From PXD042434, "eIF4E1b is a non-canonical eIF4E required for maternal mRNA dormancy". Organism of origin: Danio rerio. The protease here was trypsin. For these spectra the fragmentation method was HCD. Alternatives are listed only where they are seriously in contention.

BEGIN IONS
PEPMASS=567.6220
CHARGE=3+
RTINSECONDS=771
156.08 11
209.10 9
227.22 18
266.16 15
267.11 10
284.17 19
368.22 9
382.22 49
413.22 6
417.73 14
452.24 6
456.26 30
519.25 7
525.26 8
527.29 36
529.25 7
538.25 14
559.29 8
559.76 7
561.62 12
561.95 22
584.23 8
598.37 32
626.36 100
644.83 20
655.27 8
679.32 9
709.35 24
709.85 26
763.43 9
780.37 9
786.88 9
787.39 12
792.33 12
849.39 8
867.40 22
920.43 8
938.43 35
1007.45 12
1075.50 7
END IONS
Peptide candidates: no confident match